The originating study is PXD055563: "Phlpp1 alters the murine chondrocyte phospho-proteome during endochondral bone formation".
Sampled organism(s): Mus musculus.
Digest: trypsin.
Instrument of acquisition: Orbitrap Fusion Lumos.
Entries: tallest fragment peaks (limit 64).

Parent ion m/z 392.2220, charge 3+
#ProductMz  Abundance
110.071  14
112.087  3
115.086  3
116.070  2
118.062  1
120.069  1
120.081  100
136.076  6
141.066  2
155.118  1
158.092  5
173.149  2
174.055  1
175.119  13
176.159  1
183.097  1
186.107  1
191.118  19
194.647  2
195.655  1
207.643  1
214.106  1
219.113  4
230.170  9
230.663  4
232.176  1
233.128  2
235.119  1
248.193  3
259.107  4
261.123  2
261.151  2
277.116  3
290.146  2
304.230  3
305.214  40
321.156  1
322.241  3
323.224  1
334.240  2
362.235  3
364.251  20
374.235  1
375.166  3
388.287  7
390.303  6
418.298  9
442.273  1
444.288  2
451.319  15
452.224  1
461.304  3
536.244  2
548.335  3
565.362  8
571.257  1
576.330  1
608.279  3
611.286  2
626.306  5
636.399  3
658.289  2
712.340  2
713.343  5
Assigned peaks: 175.119: y(1), 290.146: y(2), 214.106: y(3)^2, 571.257: y(5), 658.289: y(6), 418.298: b(1), 158.092: y(1)-NH3, 390.303: a(1), 110.071: imm. H, 112.087: imm. R-NH3, 305.214: whole tag
Best match: [TMTpro]-IVSGSHDR
Conf.: strong, 90%
Mods: a TMTpro tag on the N-terminus
Calculated monoisotopic mass: 1173.6427 Da
Precursor mass error: +1.3 ppm
Share of listed intensity explained: 25%
Backbone bonds with an ion: 6 of 7
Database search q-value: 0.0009
Protein: Autophagy-related protein 16-1 (Atg16l1, Q8C0J2)
Protein positions: 423-430
Order not shown by the fragments: G4-S5